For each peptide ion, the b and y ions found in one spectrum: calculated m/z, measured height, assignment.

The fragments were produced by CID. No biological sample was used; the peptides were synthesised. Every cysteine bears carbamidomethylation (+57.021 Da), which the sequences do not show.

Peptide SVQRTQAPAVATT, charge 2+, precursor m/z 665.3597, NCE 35
221.113 / 40 "y2+"
292.150 / 50 "y3+"
391.219 / 20 "y4+"
470.254 / 30 "b9++"
471.267 / 30 "b4+"
519.788 / 220 "b10++"
555.307 / 460 "b11++"
559.309 / 400 "y6+"
572.315 / 70 "b5+"
605.831 / 999 "b12++"
630.346 / 100 "y7+"
700.374 / 130 "b6+"
758.404 / 10 "y8+"
771.411 / 599 "b7+"
859.452 / 30 "y9+"
868.464 / 10 "b8+"
939.501 / 100 "b9+"
1015.553 / 10 "y10+"
1038.569 / 420 "b10+"
1109.606 / 200 "b11+"

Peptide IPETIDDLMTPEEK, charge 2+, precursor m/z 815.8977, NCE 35
276.155 / 74 "y2+"
340.187 / 64 "b3+"
405.198 / 32 "y3+"
424.215 / 21 "y7++"
441.234 / 96 "b4+"
502.251 / 755 "y4+"
539.242 / 21 "y9++"
554.318 / 106 "b5+"
595.784 / 21 "y10++"
603.298 / 446 "y5+"
646.308 / 32 "y11++"
669.345 / 202 "b6+"
710.829 / 64 "y12++"
734.339 / 361 "y6+"
759.356 / 999 "y13++"
784.372 / 414 "b7+"
847.423 / 213 "y7+"
897.456 / 128 "b8+"
962.450 / 287 "y8+"
1028.497 / 138 "b9+"
1077.477 / 627 "y9+"
1129.545 / 170 "b10+"
1190.561 / 223 "y10+"
1226.597 / 11 "b11+"
1291.609 / 298 "y11+"
1355.640 / 74 "b12+"
1420.651 / 159 "y12+"
1484.682 / 64 "b13+"
1517.704 / 11 "y13+"

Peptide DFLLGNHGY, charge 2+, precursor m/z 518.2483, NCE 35
182.081 / 20 "y1+"
239.103 / 20 "y2+"
263.103 / 360 "b2+"
330.659 / 20 "y6++"
376.162 / 629 "y3+"
387.201 / 120 "y7++"
427.711 / 20 "b8++"
460.735 / 20 "y8++"
489.271 / 430 "b4+"
490.204 / 210 "y4+"
546.292 / 60 "b5+"
547.226 / 999 "y5+"
660.335 / 759 "b6+"
773.394 / 440 "y7+"
797.394 / 20 "b7+"
854.416 / 40 "b8+"

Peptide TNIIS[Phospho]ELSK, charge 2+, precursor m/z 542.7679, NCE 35
216.098 / 699 "b2+"
322.139 / 10 "y5++"
329.182 / 729 "b3+"
347.229 / 10 "y3+"
435.223 / 40 "y7++"
442.266 / 340 "b4+"
476.271 / 60 "y4+"
492.244 / 30 "y8++"
643.270 / 999 "y5+"
738.307 / 20 "b6+"
756.354 / 839 "y6+"
869.438 / 460 "y7+"
938.423 / 20 "b8+"
983.481 / 10 "y8+"

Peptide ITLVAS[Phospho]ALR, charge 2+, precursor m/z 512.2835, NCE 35
175.119 / 90 "y1+"
215.139 / 330 "b2+"
288.203 / 80 "y2+"
328.223 / 120 "b3+"
359.240 / 60 "y3+"
405.218 / 440 "y7++"
427.292 / 380 "b4+"
455.742 / 210 "y8++"
498.329 / 110 "b5+"
526.238 / 210 "y4+"
597.276 / 679 "y5+"
665.327 / 10 "b6+"
696.344 / 629 "y6+"
736.364 / 30 "b7+"
809.428 / 999 "y7+"
849.448 / 70 "b8+"
910.476 / 90 "y8+"

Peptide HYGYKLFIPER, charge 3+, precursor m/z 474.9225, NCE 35
175.119 / 70 "y1+"
201.111 / 20 "y3++"
257.653 / 10 "y4++"
261.111 / 190 "b4++"
301.130 / 230 "b2+"
304.162 / 10 "y2+"
325.158 / 20 "b5++"
331.187 / 10 "y5++"
358.151 / 20 "b3+"
381.700 / 350 "b6++"
387.729 / 80 "y6++"
401.214 / 999 "y3+"
451.777 / 20 "y7++"
455.235 / 220 "b7++"
511.777 / 190 "b8++"
514.298 / 460 "y4+"
521.214 / 190 "b4+"
533.308 / 10 "y8++"
561.819 / 310 "y9++"
624.824 / 110 "b10++"
643.351 / 470 "y10++"
649.309 / 360 "b5+"
661.367 / 599 "y5+"
762.393 / 70 "b6+"
774.451 / 140 "y6+"
909.462 / 10 "b7+"
1022.546 / 10 "b8+"

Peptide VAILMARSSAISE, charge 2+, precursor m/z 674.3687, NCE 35
235.092 / 350 "y2+"
284.197 / 30 "b3+"
348.177 / 100 "y3+"
375.193 / 10 "y7++"
397.281 / 30 "b4+"
419.214 / 120 "y4+"
465.265 / 10 "b9++"
500.784 / 110 "b10++"
506.246 / 60 "y5+"
528.321 / 60 "b5+"
532.774 / 30 "y10++"
557.326 / 200 "b11++"
589.316 / 60 "y11++"
593.278 / 60 "y6+"
599.359 / 80 "b6+"
600.842 / 539 "b12++"
624.834 / 60 "y12++"
749.379 / 70 "y7+"
755.460 / 90 "b7+"
820.416 / 130 "y8+"
842.492 / 80 "b8+"
929.524 / 280 "b9+"
951.456 / 100 "y9+"
1000.561 / 490 "b10+"
1064.541 / 50 "y10+"
1113.645 / 999 "b11+"
1177.625 / 20 "y11+"
1200.677 / 50 "b12+"

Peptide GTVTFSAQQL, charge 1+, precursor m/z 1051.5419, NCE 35
388.219 / 40 "y3+"
459.256 / 50 "y4+"
506.261 / 40 "b5+"
546.288 / 140 "y5+"
593.293 / 60 "b6+"
664.330 / 120 "b7+"
693.357 / 170 "y6+"
792.389 / 370 "b8+"
794.404 / 230 "y7+"
893.473 / 60 "y8+"
920.447 / 999 "b9+"

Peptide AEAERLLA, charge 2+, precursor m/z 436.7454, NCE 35
201.087 / 250 "b2+"
203.139 / 50 "y2+"
272.124 / 30 "b3+"
316.223 / 10 "y3+"
335.680 / 50 "b6++"
336.706 / 30 "y6++"
392.222 / 999 "b7++"
401.167 / 60 "b4+"
472.324 / 40 "y4+"
557.268 / 30 "b5+"
601.367 / 80 "y5+"
670.352 / 140 "b6+"
672.404 / 519 "y6+"
783.436 / 100 "b7+"

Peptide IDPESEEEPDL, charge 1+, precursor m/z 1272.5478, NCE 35
671.288 / 40 "b6+"
800.331 / 100 "b7+"
818.341 / 20 "y7+"
929.373 / 999 "b8+"
1026.426 / 40 "b9+"
1044.437 / 230 "y9+"
1141.453 / 40 "b10+"

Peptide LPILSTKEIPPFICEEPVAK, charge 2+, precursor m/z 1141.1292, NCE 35
414.271 / 40 "y4+"
437.312 / 10 "b4+"
524.344 / 10 "b5+"
543.314 / 20 "y5+"
672.356 / 60 "y6+"
753.487 / 60 "b7+"
832.387 / 40 "y7+"
879.461 / 10 "y15++"
882.529 / 100 "b8+"
945.471 / 20 "y8+"
979.519 / 30 "y17++"
995.614 / 639 "b9+"
1068.077 / 20 "b19++"
1084.587 / 10 "y19++"
1092.666 / 50 "b10+"
1189.719 / 40 "b11+"
1286.645 / 999 "y11+"
1336.787 / 20 "b12+"
1399.729 / 100 "y12+"
1449.872 / 50 "b13+"
1528.772 / 110 "y13+"
1656.867 / 30 "y14+"
1738.945 / 20 "b15+"
1757.914 / 20 "y15+"
1844.946 / 20 "y16+"
1867.987 / 40 "b16+"

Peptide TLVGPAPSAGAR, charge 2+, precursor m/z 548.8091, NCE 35
215.139 / 190 "b2+"
279.653 / 10 "y6++"
314.207 / 120 "b3+"
315.172 / 20 "y7++"
363.698 / 190 "y8++"
371.229 / 120 "b4+"
392.209 / 110 "y9++"
441.743 / 999 "y10++"
498.285 / 10 "y11++"
539.319 / 110 "b6+"
558.299 / 210 "y6+"
629.337 / 20 "y7+"
726.389 / 480 "y8+"
783.411 / 659 "y9+"
882.479 / 210 "y10+"

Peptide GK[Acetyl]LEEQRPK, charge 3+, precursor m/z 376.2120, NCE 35
228.134 / 170 "b2+"
329.188 / 40 "y5++"
341.218 / 50 "b3+"
364.185 / 30 "b6++"
393.709 / 150 "y6++"
400.267 / 10 "y3+"
450.251 / 999 "y7++"

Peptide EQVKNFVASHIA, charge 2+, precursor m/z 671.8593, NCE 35
258.108 / 145 "b2+"
299.171 / 13 "y6++"
340.198 / 105 "y3+"
357.177 / 118 "b3+"
373.695 / 986 "b6++"
423.229 / 39 "b7++"
427.230 / 158 "y4+"
429.727 / 53 "y8++"
485.272 / 105 "b4+"
493.775 / 13 "y9++"
498.267 / 39 "y5+"
502.264 / 250 "b9++"
543.309 / 79 "y10++"
570.793 / 131 "b10++"
597.336 / 237 "y6+"
599.315 / 276 "b5+"
607.338 / 145 "y11++"
627.336 / 434 "b11++"
744.404 / 473 "y7+"
746.383 / 26 "b6+"
845.452 / 39 "b7+"
858.447 / 276 "y8+"
916.489 / 39 "b8+"
986.542 / 710 "y9+"
1085.610 / 999 "y10+"